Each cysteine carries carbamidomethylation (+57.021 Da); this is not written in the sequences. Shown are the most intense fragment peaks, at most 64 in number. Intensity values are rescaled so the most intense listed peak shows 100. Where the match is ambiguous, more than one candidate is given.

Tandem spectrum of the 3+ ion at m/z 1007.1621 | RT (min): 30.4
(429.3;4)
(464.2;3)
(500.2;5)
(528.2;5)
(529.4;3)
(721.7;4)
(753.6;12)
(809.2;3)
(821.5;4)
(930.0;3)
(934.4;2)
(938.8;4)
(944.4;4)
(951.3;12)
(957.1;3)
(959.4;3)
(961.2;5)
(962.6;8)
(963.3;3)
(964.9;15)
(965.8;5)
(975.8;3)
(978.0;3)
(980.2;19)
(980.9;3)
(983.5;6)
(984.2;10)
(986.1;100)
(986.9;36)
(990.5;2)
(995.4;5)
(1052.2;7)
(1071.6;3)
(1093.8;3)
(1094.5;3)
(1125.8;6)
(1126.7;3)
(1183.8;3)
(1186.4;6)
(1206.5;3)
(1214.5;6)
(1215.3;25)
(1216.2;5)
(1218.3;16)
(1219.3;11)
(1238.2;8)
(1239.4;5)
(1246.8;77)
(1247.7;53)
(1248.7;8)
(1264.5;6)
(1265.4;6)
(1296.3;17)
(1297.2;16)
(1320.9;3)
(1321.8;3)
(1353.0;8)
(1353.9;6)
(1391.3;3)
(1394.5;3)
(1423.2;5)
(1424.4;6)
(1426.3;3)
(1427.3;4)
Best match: APM[Dioxidation]LVGGQMLNLQEPSHLHIM[Oxidation]GEVVDR 30%; or APMLVGGQM[Dioxidation]LNLQEPSHLHIM[Oxidation]GEVVDR 10%
Observed mass: 3018.464 Da
Assigned peaks (first sequence): 753.6: y13^2 | 951.3: y25^3 | 1052.2: y18^2 | 1423.2: b26^2 | 938.8: y16^2 | 821.5: y7 | 1071.6: y9 | 1321.8: y11 | 1426.3: y25^2 | 934.4: y8

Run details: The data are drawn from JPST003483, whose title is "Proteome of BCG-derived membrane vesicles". Species of origin: Mycobacterium tuberculosis variant bovis BCG. The proteomes of membrane vesicles (extracellular vesicles) from Mycobacterium bovis BCG were compared between two culture conditions: static culture in Sauton's medium, used for vaccine production, and planktonic culture in Mueller-Hinton II broth. Two samples came from each condition. Sample conditions: strain: BCG; material: membrane vesicles; extract: SDS-PAGE in-gel tryptic digest. Proteins were digested with trypsin. The experiment used LTQ Orbitrap Velos Pro as its mass spectrometer. Fragment tolerance: 0.5 m/z.